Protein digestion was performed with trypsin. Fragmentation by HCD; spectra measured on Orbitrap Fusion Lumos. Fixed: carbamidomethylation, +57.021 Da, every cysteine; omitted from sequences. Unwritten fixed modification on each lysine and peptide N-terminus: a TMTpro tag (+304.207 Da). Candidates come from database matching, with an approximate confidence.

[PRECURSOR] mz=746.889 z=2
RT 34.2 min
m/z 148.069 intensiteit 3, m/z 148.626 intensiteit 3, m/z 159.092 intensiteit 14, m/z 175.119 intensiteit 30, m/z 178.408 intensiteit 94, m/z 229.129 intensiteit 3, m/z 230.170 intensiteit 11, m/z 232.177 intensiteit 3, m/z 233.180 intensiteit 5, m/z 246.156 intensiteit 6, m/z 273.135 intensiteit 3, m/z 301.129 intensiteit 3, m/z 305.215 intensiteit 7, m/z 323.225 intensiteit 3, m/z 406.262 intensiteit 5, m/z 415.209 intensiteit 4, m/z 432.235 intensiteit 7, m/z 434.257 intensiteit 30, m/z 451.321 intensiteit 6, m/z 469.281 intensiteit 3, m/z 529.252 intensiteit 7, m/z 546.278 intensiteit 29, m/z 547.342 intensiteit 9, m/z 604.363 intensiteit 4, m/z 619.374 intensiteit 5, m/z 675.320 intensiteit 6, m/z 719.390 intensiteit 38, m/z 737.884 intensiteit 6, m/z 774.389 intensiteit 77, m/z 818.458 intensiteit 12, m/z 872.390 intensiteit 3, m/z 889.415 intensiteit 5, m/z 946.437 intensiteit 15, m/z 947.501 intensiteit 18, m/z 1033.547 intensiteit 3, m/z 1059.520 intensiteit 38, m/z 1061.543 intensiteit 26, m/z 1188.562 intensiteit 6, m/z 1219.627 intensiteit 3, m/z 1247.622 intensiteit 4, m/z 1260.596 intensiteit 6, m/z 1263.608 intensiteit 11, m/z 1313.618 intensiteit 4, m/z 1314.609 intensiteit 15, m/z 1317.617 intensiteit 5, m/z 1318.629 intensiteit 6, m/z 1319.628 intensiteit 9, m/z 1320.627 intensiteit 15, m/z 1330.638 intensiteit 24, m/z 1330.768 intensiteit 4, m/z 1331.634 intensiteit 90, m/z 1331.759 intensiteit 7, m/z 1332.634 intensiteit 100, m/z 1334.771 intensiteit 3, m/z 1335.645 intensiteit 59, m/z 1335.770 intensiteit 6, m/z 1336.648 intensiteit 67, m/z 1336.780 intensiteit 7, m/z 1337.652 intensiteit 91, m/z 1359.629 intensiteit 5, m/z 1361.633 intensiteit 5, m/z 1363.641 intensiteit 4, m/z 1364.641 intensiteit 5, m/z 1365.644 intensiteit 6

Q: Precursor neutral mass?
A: 1491.763 Da, from (m/z − 1.00728) × 2.

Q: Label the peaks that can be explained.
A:
- y(1) +R, 175.119
- y(2) +A, 246.156
- y(3) +W, 432.235
- y(4) +N, 546.278
- y(5) +E, 675.320
- y(6) +V, 774.389
- y(7) +D, 889.415
- y(8) +G, 946.437
- y(9) +I, 1059.520
- b(1) +E, 434.257
- b(2) +I, 547.342
- b(3) +G, 604.363
- b(4) +D, 719.390
- b(5) +V, 818.458
- b(6) +E, 947.501
- b(7) +N, 1061.543
- b(8) +W, 1247.622
- y(2)-NH3, 229.129
- y(3)-NH3, 415.209
- y(4)-NH3, 529.252
- y(7)-NH3, 872.390
- a(1), 406.262
- a(7), 1033.547
- a(8), 1219.627
- precursor-H2O^2+, 737.884
- imm. W, 159.092
- tag ion, 305.215

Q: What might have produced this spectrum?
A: EIGDVENWAR - secure